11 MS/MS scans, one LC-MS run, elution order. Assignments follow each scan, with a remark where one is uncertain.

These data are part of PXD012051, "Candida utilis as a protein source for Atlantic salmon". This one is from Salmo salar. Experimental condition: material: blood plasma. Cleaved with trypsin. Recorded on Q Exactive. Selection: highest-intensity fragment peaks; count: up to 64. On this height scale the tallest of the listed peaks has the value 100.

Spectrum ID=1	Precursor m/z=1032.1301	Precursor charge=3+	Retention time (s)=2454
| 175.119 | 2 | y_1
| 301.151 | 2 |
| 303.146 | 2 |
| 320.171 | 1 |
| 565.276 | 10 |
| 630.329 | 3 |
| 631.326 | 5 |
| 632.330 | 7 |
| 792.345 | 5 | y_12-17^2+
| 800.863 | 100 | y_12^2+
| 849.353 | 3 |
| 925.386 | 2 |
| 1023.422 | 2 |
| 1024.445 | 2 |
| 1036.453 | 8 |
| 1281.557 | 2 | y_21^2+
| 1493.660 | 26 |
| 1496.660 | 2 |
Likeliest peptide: KADTDDNQGSLAFEEFC(cam)TFYKMMSTR picked at isotope +2
How sure: unlikely
Other candidates: RHLSTLEEGGGSSGGGGGGGGGHDWQGVRGC(cam)R [unlikely]
More than one peptide fits the precursor and some of the fragments.

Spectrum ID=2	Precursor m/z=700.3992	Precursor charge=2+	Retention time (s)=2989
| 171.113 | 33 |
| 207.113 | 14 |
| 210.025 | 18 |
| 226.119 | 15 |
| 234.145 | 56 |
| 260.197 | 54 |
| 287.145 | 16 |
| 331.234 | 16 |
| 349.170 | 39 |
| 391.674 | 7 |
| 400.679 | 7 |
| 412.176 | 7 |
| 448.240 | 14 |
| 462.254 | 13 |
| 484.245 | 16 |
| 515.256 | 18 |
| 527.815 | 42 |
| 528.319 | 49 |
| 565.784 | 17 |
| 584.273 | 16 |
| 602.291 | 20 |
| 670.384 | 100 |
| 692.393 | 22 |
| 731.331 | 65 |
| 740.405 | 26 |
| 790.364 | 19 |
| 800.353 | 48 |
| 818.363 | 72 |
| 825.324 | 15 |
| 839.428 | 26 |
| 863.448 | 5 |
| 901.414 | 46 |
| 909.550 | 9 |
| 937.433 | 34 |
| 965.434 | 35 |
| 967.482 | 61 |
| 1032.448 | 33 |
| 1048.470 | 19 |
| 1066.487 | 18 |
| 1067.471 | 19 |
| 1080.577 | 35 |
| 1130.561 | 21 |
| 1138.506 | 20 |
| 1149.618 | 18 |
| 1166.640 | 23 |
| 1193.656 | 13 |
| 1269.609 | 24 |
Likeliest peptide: unknown

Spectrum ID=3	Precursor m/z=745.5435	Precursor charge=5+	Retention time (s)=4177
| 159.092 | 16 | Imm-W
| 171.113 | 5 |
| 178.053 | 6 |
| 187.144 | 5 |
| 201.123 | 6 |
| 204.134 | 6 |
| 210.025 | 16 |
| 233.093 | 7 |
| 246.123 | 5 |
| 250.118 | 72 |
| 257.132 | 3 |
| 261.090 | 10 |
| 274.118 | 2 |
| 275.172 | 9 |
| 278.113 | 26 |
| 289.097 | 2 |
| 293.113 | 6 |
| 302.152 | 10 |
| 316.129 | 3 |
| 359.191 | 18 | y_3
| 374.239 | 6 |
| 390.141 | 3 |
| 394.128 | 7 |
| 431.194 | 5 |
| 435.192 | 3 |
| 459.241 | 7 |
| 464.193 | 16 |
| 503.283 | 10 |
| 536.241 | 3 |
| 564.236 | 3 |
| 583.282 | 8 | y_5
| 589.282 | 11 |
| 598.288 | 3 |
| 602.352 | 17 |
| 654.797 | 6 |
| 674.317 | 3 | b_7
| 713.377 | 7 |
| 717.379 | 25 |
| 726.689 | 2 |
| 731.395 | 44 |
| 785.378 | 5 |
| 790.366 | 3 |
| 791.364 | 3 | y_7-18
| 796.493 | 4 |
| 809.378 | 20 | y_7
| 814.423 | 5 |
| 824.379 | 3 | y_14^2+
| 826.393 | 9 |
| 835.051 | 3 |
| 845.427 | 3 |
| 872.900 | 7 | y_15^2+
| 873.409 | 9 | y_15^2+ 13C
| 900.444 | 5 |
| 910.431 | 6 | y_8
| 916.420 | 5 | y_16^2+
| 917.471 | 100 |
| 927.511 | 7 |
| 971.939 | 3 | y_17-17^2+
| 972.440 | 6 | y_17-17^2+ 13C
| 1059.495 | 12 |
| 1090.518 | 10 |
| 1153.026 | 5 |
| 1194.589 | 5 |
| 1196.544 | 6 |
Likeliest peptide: GPTSMTVLGVTC(cam)QSWSAQSPHQHTSFTPESHPDK picked at isotope +1
How sure: possible
Other candidates: GPTSMTVLGVTC(cam)QSWSAQ(deam)SPHQHTSFTPESHPDK [unlikely]; GPTSMTVLGVTC(cam)Q(deam)SWSAQSPHQHTSFTPESHPDK [unlikely]
Species: Salmo salar

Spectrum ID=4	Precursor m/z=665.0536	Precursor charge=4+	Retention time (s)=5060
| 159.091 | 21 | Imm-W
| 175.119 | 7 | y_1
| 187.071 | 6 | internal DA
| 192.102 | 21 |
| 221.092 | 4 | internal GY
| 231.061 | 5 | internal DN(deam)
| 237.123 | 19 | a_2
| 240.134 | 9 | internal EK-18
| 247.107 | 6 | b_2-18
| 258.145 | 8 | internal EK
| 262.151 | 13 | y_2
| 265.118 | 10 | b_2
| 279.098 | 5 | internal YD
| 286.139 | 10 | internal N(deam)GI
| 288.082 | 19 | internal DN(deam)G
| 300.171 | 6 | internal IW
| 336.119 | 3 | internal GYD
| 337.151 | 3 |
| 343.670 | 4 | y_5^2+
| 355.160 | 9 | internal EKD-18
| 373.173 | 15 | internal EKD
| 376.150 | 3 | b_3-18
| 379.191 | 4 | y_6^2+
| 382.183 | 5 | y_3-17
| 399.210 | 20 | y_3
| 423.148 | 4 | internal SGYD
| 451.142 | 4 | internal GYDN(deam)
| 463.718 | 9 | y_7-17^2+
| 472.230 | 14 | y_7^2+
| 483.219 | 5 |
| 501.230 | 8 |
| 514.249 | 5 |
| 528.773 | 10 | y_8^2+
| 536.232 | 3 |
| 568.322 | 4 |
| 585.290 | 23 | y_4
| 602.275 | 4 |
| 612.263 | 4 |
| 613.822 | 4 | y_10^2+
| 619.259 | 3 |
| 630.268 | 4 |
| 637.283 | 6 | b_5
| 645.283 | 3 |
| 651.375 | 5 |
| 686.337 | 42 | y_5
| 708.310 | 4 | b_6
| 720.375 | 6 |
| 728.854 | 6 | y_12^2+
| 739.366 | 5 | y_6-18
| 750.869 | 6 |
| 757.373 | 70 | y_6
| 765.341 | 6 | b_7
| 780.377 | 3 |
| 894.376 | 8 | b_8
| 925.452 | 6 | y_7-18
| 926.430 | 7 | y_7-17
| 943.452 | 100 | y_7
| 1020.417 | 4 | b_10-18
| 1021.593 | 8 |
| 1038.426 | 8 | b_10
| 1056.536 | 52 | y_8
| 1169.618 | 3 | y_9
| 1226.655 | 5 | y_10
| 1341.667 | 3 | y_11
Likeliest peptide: YTEKDAGESGYDN(deam)GIIWATWHSR
How sure: confident

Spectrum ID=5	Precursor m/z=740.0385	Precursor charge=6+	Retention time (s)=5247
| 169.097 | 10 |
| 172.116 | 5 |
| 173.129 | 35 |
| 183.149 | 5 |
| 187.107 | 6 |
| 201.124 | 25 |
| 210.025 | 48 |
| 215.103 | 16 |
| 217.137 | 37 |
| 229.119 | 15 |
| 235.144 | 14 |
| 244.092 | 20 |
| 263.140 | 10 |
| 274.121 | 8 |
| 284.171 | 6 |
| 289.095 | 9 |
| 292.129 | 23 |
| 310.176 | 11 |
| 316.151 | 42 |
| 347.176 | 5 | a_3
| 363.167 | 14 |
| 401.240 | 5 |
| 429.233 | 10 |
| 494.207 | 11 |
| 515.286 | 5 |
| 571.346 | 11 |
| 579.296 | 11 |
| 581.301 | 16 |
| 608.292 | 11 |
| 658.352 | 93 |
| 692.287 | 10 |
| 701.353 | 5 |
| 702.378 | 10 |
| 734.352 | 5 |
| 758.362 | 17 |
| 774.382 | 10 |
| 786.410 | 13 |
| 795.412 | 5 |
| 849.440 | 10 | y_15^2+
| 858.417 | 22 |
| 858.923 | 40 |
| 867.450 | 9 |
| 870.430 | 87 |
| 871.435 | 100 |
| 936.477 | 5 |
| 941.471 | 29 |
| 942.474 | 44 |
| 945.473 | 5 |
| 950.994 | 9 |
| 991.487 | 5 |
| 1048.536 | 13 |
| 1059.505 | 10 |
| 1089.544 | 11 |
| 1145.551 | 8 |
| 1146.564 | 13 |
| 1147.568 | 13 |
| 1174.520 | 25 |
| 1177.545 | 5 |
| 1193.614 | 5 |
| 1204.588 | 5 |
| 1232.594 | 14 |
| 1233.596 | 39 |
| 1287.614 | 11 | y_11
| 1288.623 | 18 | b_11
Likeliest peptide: MDKC(cam)VMTLPVLLLFLGLVVMSQSC(cam)LEPASAYRFTGAVC(cam)R picked at isotope +2
How sure: unlikely
Other candidates: M(ox)SFQRPKGTIEYAESDGAPRPEAHHHHHAPVFSALRQAR [unlikely]; MDKC(cam)VMTLPVLLLFLGLVVMSQ(deam)SC(cam)LEPASAYRFTGAVC(cam)R picked at isotope +1 [unlikely]

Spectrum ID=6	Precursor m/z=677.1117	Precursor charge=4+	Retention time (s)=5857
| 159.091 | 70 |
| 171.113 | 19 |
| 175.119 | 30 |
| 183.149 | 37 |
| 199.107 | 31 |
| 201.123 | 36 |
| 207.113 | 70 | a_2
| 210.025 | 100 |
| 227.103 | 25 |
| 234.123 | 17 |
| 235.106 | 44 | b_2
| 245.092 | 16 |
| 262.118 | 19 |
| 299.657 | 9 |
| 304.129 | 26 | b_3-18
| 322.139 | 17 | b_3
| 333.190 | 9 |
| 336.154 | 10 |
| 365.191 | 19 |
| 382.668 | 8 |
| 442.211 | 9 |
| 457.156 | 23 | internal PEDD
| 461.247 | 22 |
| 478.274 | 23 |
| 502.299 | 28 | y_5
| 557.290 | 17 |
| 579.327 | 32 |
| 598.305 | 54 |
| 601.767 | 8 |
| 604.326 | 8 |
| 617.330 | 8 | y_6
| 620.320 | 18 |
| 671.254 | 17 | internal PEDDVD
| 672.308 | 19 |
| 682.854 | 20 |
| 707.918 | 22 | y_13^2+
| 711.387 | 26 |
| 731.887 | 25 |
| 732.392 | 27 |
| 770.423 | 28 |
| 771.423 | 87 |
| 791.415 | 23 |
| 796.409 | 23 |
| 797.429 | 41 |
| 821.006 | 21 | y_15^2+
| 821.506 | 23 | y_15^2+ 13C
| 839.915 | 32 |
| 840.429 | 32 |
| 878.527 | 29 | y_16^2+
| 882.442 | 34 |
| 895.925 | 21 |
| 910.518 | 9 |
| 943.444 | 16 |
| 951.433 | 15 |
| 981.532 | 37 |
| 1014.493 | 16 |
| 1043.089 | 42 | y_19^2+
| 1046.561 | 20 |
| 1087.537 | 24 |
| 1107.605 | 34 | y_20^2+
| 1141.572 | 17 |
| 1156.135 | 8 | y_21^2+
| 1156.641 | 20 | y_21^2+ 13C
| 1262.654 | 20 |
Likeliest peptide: YASAPEDDVDILVIRVTTKDAGNLK picked at isotope +2
How sure: probable

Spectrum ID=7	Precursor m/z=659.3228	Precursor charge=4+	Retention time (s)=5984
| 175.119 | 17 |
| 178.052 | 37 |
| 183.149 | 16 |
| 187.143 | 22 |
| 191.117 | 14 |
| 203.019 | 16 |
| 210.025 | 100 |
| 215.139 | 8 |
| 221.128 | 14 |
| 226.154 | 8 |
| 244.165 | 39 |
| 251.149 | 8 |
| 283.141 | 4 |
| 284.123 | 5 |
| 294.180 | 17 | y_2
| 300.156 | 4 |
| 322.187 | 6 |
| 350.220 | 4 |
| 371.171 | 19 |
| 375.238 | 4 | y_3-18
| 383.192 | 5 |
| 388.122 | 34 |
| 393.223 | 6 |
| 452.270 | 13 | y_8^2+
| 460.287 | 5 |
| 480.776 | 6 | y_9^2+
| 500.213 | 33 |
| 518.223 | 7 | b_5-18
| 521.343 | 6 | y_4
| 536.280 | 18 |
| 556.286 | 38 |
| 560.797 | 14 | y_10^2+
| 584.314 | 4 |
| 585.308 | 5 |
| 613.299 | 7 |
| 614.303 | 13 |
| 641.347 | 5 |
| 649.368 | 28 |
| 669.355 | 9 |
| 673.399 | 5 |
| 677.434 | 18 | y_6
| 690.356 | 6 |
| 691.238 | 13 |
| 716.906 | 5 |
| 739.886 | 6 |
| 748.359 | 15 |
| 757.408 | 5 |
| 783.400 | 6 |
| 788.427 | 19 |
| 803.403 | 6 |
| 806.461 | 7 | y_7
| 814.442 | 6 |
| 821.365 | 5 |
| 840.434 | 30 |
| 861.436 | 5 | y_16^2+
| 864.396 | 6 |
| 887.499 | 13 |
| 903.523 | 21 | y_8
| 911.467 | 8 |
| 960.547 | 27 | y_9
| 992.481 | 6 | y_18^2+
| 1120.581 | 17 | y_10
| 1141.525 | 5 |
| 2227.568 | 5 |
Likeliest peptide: EGTFTLFDKVDAGMC(cam)GPEGVKVFK picked at isotope +2
How sure: probable
Species: Salmo salar

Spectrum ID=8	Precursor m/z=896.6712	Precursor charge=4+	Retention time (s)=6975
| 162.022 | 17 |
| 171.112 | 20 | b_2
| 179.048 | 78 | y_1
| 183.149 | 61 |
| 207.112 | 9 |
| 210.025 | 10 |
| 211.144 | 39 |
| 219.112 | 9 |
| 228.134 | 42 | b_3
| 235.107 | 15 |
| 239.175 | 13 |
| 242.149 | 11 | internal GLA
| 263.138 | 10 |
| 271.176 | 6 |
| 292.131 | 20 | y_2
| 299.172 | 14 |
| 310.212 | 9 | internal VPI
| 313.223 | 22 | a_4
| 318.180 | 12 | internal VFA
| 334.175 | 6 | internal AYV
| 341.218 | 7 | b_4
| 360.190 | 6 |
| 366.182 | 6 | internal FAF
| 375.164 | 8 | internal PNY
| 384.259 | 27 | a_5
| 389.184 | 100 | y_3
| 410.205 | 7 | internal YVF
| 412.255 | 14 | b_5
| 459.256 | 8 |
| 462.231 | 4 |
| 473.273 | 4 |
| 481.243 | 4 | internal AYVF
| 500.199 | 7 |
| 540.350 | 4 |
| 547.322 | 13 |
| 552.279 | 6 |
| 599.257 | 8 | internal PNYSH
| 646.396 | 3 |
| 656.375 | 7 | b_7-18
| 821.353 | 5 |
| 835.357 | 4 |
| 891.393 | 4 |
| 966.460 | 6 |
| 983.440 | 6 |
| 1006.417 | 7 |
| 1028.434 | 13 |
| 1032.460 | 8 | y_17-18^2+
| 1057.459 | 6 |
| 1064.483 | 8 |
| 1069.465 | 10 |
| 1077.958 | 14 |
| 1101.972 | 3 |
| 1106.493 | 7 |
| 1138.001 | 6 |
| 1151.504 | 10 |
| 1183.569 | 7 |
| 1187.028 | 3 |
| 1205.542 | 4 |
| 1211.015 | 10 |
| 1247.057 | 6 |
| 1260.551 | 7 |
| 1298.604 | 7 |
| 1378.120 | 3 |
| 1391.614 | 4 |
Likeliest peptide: GLGLAYVFAFPNYSHC(cam)ESVDKDHVINC(cam)VPIC(cam) picked at isotope +2
How sure: possible
Other candidates: GLGLAYVFAFPN(deam)YSHC(cam)ESVDKDHVINC(cam)VPIC(cam) picked at isotope +1 [unlikely]; GLGLAYVFAFPNYSHC(cam)ESVDKDHVIN(deam)C(cam)VPIC(cam) picked at isotope +1 [unlikely]
Deamidation and a 13C precursor both add about 1 Da.

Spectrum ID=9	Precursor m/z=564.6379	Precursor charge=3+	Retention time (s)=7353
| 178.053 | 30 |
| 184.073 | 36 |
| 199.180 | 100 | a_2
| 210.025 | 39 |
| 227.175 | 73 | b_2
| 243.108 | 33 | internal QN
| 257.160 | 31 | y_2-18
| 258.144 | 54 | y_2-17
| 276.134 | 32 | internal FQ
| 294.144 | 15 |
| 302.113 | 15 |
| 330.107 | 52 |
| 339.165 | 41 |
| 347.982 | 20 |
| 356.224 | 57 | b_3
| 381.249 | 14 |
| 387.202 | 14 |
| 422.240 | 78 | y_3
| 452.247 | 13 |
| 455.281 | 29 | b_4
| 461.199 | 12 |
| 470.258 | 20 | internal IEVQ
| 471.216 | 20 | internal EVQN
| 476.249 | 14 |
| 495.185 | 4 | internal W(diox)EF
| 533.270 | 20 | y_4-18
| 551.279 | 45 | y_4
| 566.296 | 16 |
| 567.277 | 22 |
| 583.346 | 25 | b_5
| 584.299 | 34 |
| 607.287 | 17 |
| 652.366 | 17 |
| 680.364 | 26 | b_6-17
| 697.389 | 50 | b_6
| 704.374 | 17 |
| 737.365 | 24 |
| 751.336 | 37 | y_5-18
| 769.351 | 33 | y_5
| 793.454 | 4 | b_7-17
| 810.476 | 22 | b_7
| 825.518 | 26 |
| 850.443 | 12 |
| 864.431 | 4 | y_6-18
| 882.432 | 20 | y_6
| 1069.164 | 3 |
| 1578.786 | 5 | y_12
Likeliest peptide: IIEVQNLIW(diox)EFQK
How sure: probable
Species: Salmo salar

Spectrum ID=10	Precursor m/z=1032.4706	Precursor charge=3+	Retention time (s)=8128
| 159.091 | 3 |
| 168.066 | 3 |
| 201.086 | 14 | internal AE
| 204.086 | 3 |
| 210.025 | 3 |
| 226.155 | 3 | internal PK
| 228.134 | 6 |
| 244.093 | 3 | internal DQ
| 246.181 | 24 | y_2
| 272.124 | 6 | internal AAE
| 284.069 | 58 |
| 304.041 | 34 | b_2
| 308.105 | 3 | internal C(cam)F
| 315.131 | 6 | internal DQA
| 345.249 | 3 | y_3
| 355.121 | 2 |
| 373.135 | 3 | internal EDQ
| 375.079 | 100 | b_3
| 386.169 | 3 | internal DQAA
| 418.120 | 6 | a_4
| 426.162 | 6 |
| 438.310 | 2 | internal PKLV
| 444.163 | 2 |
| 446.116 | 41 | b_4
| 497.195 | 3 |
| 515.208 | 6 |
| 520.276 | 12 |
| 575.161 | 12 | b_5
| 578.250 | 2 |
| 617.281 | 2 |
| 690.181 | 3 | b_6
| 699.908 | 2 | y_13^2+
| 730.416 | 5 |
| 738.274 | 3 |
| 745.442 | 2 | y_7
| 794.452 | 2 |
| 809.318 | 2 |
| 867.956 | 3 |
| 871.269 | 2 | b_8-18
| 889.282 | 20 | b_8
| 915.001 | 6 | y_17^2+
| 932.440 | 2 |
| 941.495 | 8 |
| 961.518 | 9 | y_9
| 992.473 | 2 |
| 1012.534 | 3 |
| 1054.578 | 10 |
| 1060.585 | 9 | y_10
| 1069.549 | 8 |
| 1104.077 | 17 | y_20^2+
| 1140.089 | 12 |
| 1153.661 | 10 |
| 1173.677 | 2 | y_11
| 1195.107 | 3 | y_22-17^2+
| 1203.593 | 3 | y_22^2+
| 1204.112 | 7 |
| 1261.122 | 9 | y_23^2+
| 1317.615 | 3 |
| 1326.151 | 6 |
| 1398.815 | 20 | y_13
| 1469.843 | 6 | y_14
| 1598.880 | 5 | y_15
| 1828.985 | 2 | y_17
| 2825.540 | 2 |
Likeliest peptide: C(pyrocam)C(cam)AAEDQAAC(cam)FTEEAPKLVSESAELVKV
How sure: probable

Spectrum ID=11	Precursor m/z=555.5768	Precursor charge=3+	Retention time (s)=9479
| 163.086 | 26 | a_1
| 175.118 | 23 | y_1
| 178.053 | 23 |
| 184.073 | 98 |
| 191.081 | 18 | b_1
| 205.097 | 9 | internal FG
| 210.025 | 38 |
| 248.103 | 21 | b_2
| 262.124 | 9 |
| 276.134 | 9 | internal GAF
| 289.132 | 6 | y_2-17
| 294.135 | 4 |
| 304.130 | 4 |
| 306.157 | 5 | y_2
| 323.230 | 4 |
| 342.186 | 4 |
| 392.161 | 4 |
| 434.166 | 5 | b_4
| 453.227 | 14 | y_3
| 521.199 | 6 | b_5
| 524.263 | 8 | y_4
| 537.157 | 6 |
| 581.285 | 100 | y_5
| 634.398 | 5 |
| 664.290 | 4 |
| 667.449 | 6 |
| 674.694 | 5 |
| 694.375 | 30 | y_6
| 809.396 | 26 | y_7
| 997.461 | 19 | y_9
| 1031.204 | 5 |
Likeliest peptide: (carb)-FGADSFGMDLGAFMR
How sure: probable
Species: Salmo salar